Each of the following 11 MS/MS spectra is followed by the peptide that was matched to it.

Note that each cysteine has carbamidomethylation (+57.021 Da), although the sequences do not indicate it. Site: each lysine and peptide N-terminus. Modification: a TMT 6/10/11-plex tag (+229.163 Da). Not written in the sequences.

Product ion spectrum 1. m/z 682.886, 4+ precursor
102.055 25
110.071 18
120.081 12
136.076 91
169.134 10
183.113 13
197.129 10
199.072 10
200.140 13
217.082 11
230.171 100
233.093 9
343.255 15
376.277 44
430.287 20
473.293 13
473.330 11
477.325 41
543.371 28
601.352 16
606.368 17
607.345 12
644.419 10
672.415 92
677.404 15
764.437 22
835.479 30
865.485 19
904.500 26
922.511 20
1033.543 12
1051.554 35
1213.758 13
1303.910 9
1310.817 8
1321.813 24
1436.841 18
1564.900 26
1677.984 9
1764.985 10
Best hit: ISLEYSELQDKVTSAETK
Conf.: high, 99%
Mods: only the fixed ones; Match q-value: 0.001; Precursor neutral mass: 2727.515 Da; Stretches of unproven order: none
Peak annotations:
E immonium 102.055
Y immonium 136.076
int. SE-H2O 199.072
int. SE 217.082
whole tag 230.171
b1 343.255
y1 376.277
b2 430.287
int. DK 473.293
y2 477.325
b3 543.371
int. QDK 601.352
y3 606.368
a4 644.419
b4 672.415
y4 677.404
y5 764.437
b5 835.479
y6 865.485
b6-H2O 904.500
b6 922.511
b7-H2O 1033.543
b7 1051.554
y8 1321.813
y9 1436.841
y10 1564.900
y11 1677.984
b11 1764.985

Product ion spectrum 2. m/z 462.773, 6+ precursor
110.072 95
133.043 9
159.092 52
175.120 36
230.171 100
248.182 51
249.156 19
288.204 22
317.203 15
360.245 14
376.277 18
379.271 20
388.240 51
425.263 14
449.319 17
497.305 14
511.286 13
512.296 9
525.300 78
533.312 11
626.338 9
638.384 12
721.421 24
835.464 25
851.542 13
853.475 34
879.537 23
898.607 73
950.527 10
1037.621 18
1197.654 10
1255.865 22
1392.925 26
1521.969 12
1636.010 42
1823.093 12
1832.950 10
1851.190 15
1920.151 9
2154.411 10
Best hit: SAHLTNPWNEHKPVKIGR
Conf.: high, 99%
Mods: only the fixed ones; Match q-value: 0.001; Precursor neutral mass: 2770.594 Da; Stretches of unproven order: T5-N6, P13-G17
Peak annotations:
H immonium 110.072
W immonium 159.092
y1 175.120
whole tag 230.171
b1 317.203
a2 360.245
b2 388.240
a3 497.305
b3 525.300
b4 638.384
b5-H2O 721.421
b6-H2O 835.464
b6 853.475
y6 898.607
b7 950.527
y7 1255.865
y8 1392.925
y9 1521.969
y10 1636.010

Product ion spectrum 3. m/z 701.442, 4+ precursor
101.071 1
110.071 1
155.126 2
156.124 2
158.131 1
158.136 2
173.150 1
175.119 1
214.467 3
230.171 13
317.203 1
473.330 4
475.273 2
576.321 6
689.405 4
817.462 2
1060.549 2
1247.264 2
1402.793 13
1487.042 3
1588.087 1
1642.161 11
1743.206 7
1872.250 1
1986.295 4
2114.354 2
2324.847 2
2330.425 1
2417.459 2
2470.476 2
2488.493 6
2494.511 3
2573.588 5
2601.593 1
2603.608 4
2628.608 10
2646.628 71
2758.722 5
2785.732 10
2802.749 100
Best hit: SSATIQNETPKKKPK
Conf.: fairly high, 90%
Mods: only the fixed ones; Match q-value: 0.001; Precursor neutral mass: 2801.739 Da; Stretches of unproven order: S2-A3, P10-K13, P14-K15
Peak annotations:
Q immonium 101.071
whole tag 230.171
b1 317.203
y2 473.330
b3 475.273
b4 576.321
b5 689.405
b6 817.462
b8 1060.549
y6 1642.161
y7 1743.206
y8 1872.250
y9 1986.295
y10 2114.354
b13 2330.425
precursor 2802.749

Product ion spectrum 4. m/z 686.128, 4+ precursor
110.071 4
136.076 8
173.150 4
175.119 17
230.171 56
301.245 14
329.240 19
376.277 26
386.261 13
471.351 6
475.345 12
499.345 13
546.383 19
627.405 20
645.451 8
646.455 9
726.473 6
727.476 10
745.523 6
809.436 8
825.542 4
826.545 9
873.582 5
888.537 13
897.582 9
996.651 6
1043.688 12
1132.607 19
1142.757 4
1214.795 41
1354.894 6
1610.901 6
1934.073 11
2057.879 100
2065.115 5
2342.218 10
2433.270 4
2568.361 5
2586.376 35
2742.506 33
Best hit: WKDEDISQKDMYNIIR
Conf.: fairly high, 90%
Mods: only the fixed ones; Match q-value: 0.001; Precursor neutral mass: 2740.483 Da; Stretches of unproven order: W1-D3, E4-D5, I6-D10, M11-I15
Peak annotations:
Y immonium 136.076
y1 175.119
whole tag 230.171
a2 745.523
y6 809.436
b3 888.537
b5 1132.607

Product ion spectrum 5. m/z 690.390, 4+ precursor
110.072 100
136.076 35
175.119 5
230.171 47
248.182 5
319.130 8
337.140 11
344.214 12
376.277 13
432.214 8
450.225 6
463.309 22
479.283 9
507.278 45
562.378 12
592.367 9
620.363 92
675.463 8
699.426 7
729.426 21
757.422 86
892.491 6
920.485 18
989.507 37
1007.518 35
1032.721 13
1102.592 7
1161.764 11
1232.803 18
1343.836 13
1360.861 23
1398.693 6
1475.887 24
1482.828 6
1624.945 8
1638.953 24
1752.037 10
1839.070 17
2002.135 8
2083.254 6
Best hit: NYLHYSLYDQAEKLVSK
Conf.: high, 99%
Mods: only the fixed ones; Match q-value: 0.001; Precursor neutral mass: 2757.531 Da; Stretches of unproven order: none
Peak annotations:
H immonium 110.072
Y immonium 136.076
whole tag 230.171
b1 344.214
y1 376.277
y2 463.309
a2 479.283
b2 507.278
y3 562.378
a3 592.367
b3 620.363
y4 675.463
a4 729.426
b4 757.422
a5 892.491
b5 920.485
b6-H2O 989.507
b6 1007.518
y5 1032.721
b7-H2O 1102.592
y6 1161.764
y7 1232.803
y8-NH3 1343.836
y8 1360.861
b9 1398.693
y9 1475.887
y10 1638.953
y11 1752.037
y12 1839.070
y13 2002.135

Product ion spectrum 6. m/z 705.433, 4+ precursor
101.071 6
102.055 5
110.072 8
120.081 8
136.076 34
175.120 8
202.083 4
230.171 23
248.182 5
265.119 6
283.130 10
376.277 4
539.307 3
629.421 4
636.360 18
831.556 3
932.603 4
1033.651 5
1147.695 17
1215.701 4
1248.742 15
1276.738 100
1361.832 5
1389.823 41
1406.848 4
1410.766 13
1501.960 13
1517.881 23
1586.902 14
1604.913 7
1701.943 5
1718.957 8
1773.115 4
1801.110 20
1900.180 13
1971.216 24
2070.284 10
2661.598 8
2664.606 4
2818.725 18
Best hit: VLEKTKDGLEVAVLPHNIR
Conf.: fairly high, 90%
Mods: only the fixed ones; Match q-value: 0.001; Precursor neutral mass: 2817.703 Da; Stretches of unproven order: V1-D7, G8-E10, H16-I18
Peak annotations:
E immonium 102.055
H immonium 110.072
y1 175.120
whole tag 230.171
y4 539.307
y5 636.360
b7 1501.960
a10 1773.115
b10 1801.110
b11 1900.180
b12 1971.216
b13 2070.284
precursor 2818.725

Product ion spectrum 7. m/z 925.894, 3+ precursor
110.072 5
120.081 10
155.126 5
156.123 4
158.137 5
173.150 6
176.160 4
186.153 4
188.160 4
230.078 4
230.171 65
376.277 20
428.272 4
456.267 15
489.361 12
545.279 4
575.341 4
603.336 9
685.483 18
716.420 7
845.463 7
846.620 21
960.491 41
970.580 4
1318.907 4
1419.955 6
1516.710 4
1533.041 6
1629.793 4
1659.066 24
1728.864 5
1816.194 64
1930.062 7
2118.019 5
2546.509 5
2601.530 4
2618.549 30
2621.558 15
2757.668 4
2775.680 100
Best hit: PEFLEDPSVLTKDKLK
Conf.: high, 99%
Mods: only the fixed ones; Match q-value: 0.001; Precursor neutral mass: 2774.660 Da; Stretches of unproven order: P1-E2, P7-V9, K12-D13
Peak annotations:
F immonium 120.081
whole tag 230.171
y1 376.277
a2 428.272
b2 456.267
y2 489.361
a3 575.341
b3 603.336
b4 716.420
b5 845.463
y3 846.620
b6 960.491
y5 1318.907
y6 1419.955
y7 1533.041
y10 1816.194
b13 1930.062
precursor 2775.680

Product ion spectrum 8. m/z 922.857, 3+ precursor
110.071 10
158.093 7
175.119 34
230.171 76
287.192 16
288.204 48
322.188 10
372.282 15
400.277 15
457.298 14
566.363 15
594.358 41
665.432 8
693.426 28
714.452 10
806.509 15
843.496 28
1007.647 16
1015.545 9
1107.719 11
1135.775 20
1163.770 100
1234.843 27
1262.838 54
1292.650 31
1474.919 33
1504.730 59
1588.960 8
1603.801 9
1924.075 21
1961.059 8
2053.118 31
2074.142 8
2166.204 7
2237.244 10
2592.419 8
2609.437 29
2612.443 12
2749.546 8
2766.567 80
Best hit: GIGHVIKVPDNYGDEIAIELR
Conf.: high, 99%
Mods: only the fixed ones; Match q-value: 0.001; Precursor neutral mass: 2765.549 Da; Stretches of unproven order: P9-D10, G13-D14, I18-E19
Peak annotations:
H immonium 110.071
y1-NH3 158.093
y1 175.119
whole tag 230.171
b1 287.192
y2 288.204
a2 372.282
b2 400.277
b3 457.298
a4 566.363
b4 594.358
a5 665.432
b5 693.426
y6 714.452
b6 806.509
y7 843.496
y9 1015.545
a7 1135.775
b7 1163.770
a8 1234.843
b8 1262.838
y11 1292.650
b10 1474.919
y13 1504.730
b11 1588.960
y14 1603.801
b14 1924.075
y15 1961.059
b15 2053.118
y16 2074.142
b16 2166.204
b17 2237.244
precursor 2766.567

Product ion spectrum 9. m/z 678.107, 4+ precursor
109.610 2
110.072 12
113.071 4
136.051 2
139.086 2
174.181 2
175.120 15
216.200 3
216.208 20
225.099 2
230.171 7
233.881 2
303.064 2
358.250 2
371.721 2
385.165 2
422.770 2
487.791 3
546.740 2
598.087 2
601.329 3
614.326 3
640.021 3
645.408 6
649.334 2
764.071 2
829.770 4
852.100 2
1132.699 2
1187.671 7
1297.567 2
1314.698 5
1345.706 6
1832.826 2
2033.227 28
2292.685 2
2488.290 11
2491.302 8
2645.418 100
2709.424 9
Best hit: QKEEVDSM[+15.9949]SKDTTSQHR
Conf.: fairly high, 90%
Mods: oxidation on M8; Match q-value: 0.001; Precursor neutral mass: 2708.399 Da; Stretches of unproven order: Q1-K2, E4-D6, S7-S9, K10-H16
Peak annotations:
H immonium 110.072
y1 175.120
whole tag 230.171
b2²⁺ 358.250
b3²⁺ 422.770
y8²⁺ 601.329
b6 1187.671
precursor 2709.424

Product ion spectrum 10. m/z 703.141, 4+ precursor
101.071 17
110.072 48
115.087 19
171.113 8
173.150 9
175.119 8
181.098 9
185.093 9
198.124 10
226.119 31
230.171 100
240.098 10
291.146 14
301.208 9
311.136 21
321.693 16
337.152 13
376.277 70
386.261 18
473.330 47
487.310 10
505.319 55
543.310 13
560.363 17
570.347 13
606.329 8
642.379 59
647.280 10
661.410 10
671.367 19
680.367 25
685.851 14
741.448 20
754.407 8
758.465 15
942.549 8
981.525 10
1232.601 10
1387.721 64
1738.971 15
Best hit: AQGGQTQSPTKSHTPSPTSPK
Conf.: fairly high, 90%
Mods: only the fixed ones; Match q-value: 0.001; Precursor neutral mass: 2808.535 Da; Stretches of unproven order: Q2-G4, T6-T14, P15-S16
Peak annotations:
Q immonium 101.071
H immonium 110.072
whole tag 230.171
b1 301.208
y1 376.277
y2 473.330
b4 543.310
y3 560.363
y4 661.410
b5 671.367
b6-H2O 754.407
y5 758.465
y7 942.549

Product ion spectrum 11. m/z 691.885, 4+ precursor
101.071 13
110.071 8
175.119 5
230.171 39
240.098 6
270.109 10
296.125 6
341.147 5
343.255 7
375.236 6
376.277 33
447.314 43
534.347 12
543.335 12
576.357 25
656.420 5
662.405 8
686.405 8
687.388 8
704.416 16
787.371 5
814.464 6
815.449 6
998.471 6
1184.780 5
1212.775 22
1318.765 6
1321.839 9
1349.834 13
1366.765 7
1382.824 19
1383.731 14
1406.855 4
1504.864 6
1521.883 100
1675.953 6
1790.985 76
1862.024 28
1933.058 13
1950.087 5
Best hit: LAELQAKHGDPGDAAQQEAK
Conf.: high, 99%
Mods: only the fixed ones; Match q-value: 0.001; Precursor neutral mass: 2763.511 Da; Stretches of unproven order: A2-E3, Q5-K7, P11-G12
Peak annotations:
Q immonium 101.071
H immonium 110.071
whole tag 230.171
int. GDP 270.109
int. PGDA 341.147
b1 343.255
y1 376.277
y2 447.314
b3 543.335
y3 576.357
b4 656.420
y4-H2O 686.405
precursor-H2O⁴⁺ 687.388
y4 704.416
y5-H2O 814.464
y5-NH3 815.449
a7 1184.780
b7 1212.775
a8 1321.839
b8 1349.834
b9 1406.855
b10-NH3 1504.864
b10 1521.883
b12 1675.953
b13 1790.985
b14 1862.024
b15 1933.058

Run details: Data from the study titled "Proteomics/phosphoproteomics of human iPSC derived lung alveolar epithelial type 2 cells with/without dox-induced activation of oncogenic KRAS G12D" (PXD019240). The sample under study is from Homo sapiens. The sample was digested using trypsin. Instrument for these spectra: Q Exactive HF-X. The peak lists were processed by MaxQuant, which moves fragments of known charge to their 1+ m/z.